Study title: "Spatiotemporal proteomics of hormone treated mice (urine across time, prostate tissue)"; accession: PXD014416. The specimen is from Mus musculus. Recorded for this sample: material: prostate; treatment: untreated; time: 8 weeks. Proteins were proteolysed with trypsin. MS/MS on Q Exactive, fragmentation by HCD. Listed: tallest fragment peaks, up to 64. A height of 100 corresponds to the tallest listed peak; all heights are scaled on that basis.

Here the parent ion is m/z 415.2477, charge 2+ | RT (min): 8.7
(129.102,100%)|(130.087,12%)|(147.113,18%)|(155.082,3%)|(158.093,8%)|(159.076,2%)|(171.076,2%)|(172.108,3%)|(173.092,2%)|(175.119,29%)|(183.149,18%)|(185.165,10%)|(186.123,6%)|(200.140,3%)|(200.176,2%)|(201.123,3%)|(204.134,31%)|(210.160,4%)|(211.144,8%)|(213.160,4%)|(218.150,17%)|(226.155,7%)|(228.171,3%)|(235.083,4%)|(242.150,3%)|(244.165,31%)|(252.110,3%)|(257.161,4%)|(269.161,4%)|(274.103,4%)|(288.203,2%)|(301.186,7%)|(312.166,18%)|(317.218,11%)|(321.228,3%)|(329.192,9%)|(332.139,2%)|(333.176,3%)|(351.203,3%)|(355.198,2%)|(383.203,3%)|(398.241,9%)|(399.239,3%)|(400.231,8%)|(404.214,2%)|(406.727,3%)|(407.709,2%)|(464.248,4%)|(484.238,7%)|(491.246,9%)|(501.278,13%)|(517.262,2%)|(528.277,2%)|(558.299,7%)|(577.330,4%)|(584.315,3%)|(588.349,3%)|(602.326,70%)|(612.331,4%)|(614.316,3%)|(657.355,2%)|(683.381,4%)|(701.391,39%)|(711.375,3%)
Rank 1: KVTTAPGR, probability 0.99
Mods: none
Molecular formula: C35H64N12O11
Calculated monoisotopic mass: 828.4818 Da
Explained intensity: 37%
Bond coverage: 6 of 7
Annotation: 602.326 y6, 701.391 y7, 175.119 y1, 312.166 y3-NH3, 501.278 y5, 329.192 y3, 158.093 y1-NH3, 400.231 y4, 211.144 b2-NH3, 683.381 y7-H2O, 210.160 b2-H2O, 228.171 b2, 584.315 y6-H2O, 351.203 y7^2, 242.150 b5-H2O^2, 383.203 y4-NH3, 200.176 a2